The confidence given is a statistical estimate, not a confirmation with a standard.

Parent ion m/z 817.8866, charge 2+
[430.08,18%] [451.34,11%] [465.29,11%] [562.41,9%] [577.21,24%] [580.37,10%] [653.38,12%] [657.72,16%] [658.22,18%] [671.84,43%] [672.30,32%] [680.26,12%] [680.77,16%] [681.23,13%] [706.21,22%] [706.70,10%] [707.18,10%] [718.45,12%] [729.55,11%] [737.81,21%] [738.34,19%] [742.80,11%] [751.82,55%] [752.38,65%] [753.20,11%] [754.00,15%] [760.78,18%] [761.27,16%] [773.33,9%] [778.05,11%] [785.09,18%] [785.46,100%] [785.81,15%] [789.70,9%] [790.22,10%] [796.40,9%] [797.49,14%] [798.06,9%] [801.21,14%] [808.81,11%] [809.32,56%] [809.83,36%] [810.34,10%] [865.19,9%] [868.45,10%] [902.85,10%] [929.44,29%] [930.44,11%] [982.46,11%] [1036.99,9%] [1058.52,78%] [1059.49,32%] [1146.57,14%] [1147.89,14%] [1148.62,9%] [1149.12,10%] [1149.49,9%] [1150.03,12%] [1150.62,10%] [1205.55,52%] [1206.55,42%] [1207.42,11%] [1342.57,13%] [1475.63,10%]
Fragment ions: y3+ = 430.08, y4+ = 577.21, b3+ = 653.38, b8++ = 671.84, y5+ = 706.21, b9++ = 751.82, parent-H2O++ = 809.32, parent-NH3++ = 809.83, b5+ = 929.44, b5+ M+1 = 930.44, y7+ = 982.46, b6+ = 1058.52, b6+ M+1 = 1059.49, b7+ = 1205.55, b7+ M+1 = 1206.55, b8+ = 1342.57
Matches:
#1 (tmtpro)-SFNYIEFHC(cam)N	0.99
Modifications: a TMTpro tag on the N-terminus and carbamidomethylation on C9; Elemental formula: C68[13C]7H104N16[15N]2O21S; Explained intensity: 42%; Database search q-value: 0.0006; Precursor neutral mass: 1633.759 Da; Specificity: one end was not made by the enzyme; Order not fixed by the main ion series: S1-N3, Y4-I5

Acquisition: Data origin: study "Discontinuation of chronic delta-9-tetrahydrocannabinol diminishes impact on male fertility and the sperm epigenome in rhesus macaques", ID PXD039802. Origin (species): Macaca mulatta. Adult male rhesus macaques consumed daily THC edibles with stepwise dose increases, then stopped THC; each animal served as its own control. Seminal fluid was sampled before THC, at moderate and heavy THC doses, and after discontinuation, and compared by TMT quantitative proteomics. Sample conditions: run type: fraction series; material: seminal fluid; mixed conditions: pre-THC, moderate THC, heavy THC and post-discontinuation samples plus pooled reference. Cleaved with trypsin. Data were collected on Orbitrap Fusion. Fragment masses are of low resolution, good to about 0.5 m/z.